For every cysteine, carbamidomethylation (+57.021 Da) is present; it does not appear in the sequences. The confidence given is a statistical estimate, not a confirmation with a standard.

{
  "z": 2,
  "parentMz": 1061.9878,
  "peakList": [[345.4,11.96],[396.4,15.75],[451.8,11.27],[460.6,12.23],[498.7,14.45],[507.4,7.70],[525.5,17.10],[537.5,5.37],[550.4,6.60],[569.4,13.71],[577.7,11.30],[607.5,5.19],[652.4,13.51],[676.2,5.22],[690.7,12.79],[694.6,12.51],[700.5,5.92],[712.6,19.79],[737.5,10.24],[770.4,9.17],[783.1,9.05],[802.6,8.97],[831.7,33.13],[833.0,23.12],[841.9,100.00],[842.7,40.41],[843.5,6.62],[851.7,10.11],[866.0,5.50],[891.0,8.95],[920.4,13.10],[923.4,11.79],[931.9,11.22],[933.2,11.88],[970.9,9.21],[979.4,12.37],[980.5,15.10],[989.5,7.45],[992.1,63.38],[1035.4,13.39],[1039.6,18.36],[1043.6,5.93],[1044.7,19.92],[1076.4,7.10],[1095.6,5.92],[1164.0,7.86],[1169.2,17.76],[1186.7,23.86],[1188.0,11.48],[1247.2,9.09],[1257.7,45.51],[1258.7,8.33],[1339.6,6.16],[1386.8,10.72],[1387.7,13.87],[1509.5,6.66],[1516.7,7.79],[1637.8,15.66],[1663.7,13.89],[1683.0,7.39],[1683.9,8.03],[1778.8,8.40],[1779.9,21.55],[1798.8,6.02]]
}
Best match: [Delta:H(2)C(2)]-DALDGPAAEAEPEHSFDGLR
Confidence: 85%
Monoisotopic mass: 2121.9603 Da
Mass error: +0.3 ppm
Bond coverage: 9 of 19
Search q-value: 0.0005
Protein match: Plectin (PLEC, Q15149)
Protein positions: 2768-2787
Precursor neutral mass: 2121.961 Da
Residues whose order the peaks leave open: D1-D4, G5-A8, E11-E13, G18-R20
Peak identities:
| m/z | ion |
|---|---|
| 841.9 | y16 2+ |
| 1257.7 | y11 |
| 831.7 | y7 |
| 1186.7 | y10 |
| 1039.6 | y9-H2O |
| 1663.7 | b16 |
| 694.6 | y6 |
| 460.6 | y4 |
| 345.4 | y3 |
| 1386.8 | y12 |
| 737.5 | b8 |
| 1778.8 | b17 |
| 1258.7 | y11 iso1 |
| 1683.9 | y16 iso1 |
| 1516.7 | b15 |
| 1683.0 | y16 |
| 607.5 | y5 |

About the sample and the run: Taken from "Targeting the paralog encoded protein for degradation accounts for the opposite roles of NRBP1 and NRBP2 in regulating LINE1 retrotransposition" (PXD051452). Source species: Homo sapiens. The study asks how the paralogous pseudokinases NRBP1 and NRBP2 regulate LINE1 retrotransposition. Endogenous NRBP1/2 was immunoprecipitated from MCF-7 cells with an antibody recognising both proteins and compared with a normal rabbit IgG control, in three replicates, to define the interactome. The sample: strain: MCF-7; material: cells; extract: immunoprecipitate, in-gel trypsin digest. Protease for the digest: trypsin. The fragment scans are low resolution (about ±0.5 m/z).